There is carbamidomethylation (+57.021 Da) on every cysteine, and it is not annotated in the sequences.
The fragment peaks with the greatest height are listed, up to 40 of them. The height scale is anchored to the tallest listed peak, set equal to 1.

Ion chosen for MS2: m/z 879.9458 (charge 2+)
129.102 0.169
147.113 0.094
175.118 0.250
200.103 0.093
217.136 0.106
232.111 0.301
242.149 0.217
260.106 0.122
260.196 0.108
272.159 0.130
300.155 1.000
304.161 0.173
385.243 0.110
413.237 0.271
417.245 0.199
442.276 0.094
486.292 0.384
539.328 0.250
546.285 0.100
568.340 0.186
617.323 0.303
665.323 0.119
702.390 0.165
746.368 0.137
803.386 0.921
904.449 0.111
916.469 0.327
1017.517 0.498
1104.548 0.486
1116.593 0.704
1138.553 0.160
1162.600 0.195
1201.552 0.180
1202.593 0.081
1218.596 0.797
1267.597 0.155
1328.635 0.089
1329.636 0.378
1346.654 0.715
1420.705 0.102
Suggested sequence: ADIIQNSTLGEAEIER
Estimated confidence: firm
Competing matches: none
Modifications: none
Molecular formula: C73H123N21O29
From protein: Mitochondrial-processing peptidase subunit beta (PMPCB, O75439)
Position in protein: 158-173
Neutral mass: 1757.877 Da
Stretches of unproven order: A1-I3
Peak assignments: y1 175.118; y2 304.161; y3 417.245; y4 546.285; y5 617.323; y6 746.368; y7 803.386; y8 916.469; y9 1017.517; y10 1104.548; y11 1218.596; y12 1346.654; b3 300.155; b4 413.237; y12-H2O 1328.635; a3 272.159; a4 385.243; internal IQ 242.149

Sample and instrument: The specimen is from Homo sapiens. Fragmentation was carried out by HCD.